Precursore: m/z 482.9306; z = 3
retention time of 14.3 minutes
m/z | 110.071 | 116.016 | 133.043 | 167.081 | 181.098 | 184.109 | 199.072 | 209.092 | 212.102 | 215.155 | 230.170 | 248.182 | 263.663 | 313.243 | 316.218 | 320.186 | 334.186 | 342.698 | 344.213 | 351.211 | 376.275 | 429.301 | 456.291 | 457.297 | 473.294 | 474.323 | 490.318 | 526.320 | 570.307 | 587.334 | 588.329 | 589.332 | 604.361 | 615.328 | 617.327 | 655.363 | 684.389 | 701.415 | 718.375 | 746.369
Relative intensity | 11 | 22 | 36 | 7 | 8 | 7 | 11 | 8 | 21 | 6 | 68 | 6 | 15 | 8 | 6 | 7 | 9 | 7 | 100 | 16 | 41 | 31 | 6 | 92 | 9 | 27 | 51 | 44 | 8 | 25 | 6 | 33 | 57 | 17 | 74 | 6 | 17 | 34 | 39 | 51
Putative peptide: (tmt)-NLC(cam)EPNNK(tmt)
Reliability: firm
Not ruled out: nothing close
Modifications: a TMT 6/10/11-plex tag on the N-terminus, carbamidomethylation on C3 and a TMT 6/10/11-plex tag on K8 | Calculated monoisotopic mass: 1445.7702 Da | Termini: one end was not made by the enzyme | Stretches of unproven order: none
Fragment assignments: immonium C(cam) (133.043); internal PN-CO (184.109); internal PN (212.102); intact tag (230.170); a1 (316.218); y4-NH3++ (342.698); b1 (344.213); y4++ (351.211); y1 (376.275); a2 (429.301); b2 (457.297); y2-NH3 (473.294); y2 (490.318); y3-NH3 (587.334); a3 (589.332); y3 (604.361); b3 (617.327); y4-NH3 (684.389); y4 (701.415); a4 (718.375); b4 (746.369)

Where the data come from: Sample organism: Homo sapiens. Recorded for this sample: material: vitreous humor. The proteins had been digested by trypsin. Fragment spectra were generated by HCD and measured on Orbitrap Exploris 480.